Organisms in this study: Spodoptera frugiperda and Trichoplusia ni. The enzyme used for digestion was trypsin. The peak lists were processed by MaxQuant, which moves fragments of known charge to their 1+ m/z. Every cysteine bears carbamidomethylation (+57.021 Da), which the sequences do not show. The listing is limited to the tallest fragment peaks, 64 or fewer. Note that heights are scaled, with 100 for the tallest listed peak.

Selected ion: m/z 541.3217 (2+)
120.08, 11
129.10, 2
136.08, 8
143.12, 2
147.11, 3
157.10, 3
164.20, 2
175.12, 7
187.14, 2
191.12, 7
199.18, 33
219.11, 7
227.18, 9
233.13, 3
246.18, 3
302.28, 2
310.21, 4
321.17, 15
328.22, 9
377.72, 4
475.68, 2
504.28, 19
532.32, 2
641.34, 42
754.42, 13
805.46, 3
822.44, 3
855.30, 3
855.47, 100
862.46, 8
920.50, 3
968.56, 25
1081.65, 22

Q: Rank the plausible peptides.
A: IITLHSIER - 99%

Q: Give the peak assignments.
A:
y1	175.12
a2	199.18
b2	227.18
b3-H2O	310.21
y5++	321.17
b3	328.22
y6++	377.72
y4	504.28
precursor-H2O++	532.32
y5	641.34
y6	754.42
y7	855.47
y8	968.56

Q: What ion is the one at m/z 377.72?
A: The signal at m/z 377.72 is annotated y6++: the last 6 residues (LHSIER), charge 2+.